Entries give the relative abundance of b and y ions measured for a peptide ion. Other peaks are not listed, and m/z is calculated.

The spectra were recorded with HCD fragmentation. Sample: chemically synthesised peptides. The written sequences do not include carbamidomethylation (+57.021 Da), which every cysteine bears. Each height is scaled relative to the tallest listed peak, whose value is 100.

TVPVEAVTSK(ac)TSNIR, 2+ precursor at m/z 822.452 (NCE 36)
175.119 13 y1
201.123 9 b2
288.203 7 y2
298.176 6 b3
402.246 2 y3
489.278 8 y4
590.326 18 y5
597.324 4 b6
722.394 1 y13++
760.431 16 y6
847.463 35 y7
948.511 100 y8
1047.579 46 y9
1118.616 48 y10
1247.659 69 y11
1346.727 15 y12
1443.780 23 y13

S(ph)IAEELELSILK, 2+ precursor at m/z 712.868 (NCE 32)
147.113 21 y1
260.197 27 y2
281.090 28 b2
352.127 22 b3
373.281 11 y3
460.313 39 y4
573.397 32 y5
702.440 50 y6
815.524 67 y7
944.566 74 y8
1073.609 100 y9
1144.646 84 y10
1257.730 3 y11

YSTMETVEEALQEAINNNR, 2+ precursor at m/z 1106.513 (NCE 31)
175.119 17 y1
251.103 7 b2
289.162 13 y2
352.150 14 b3
403.205 17 y3
483.191 7 b4
517.248 76 y4
612.233 5 b5
630.332 38 y5
701.369 65 y6
713.281 5 b6
830.411 59 y7
958.470 86 y8
1070.435 6 b9
1071.554 67 y9
1141.472 8 b10
1142.591 70 y10
1271.634 59 y11
1400.676 100 y12
1499.745 37 y13
1600.792 37 y14
1729.835 15 y15